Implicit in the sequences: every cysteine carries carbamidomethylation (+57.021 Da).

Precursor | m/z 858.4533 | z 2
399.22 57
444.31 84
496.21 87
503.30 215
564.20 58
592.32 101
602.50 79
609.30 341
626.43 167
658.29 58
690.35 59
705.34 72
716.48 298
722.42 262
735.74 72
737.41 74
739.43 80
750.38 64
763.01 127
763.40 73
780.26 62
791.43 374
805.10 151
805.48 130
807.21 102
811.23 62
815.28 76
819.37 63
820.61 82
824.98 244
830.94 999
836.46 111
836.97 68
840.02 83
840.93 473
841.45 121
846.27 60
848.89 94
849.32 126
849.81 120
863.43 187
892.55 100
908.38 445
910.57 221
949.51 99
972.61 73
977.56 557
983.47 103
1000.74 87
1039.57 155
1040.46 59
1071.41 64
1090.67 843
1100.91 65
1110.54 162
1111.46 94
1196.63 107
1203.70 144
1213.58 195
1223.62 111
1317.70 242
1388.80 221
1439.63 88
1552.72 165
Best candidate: GGNVANILNFNVGEGLK [99%]
PTMs: none; Matched intensity: 43%; Cleavages seen: 8 of 16; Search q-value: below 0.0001; Source protein: TPM domain-containing protein (AB1Y20_005930, A0AB34J340); Location: 137-153; Species: Prymnesium parvum; Measured neutral mass: 1714.892 Da; Residues whose order the peaks leave open: G1-V4, N11-V12, G13-K17
Annotation: b5 (399.22); b6-NH3 (496.21); y5 (503.30); b7-NH3 (609.30); b7 (626.43); y7 (716.48); b8-NH3 (722.42); b8 (739.43); b9-NH3 (836.46); p-H2O^2 (849.32); y8 (863.43); a10 (972.61); y9 (977.56); b10-NH3 (983.47); y10 (1090.67); b12-NH3 (1196.63); y11 (1203.70); b12 (1213.58); y12 (1317.70); y13 (1388.80); b16-NH3 (1552.72)

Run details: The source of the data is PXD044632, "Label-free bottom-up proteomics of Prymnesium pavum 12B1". Organism of origin: Prymnesium parvum. Experimental condition: strain: 12B1; material: lyophilized cell pellet; extract: tryptic peptides (urea/SDS lysate). The proteins were cleaved with trypsin. Instrument: Orbitrap Fusion, CID. MS2 resolution: low (0.5 m/z tolerance).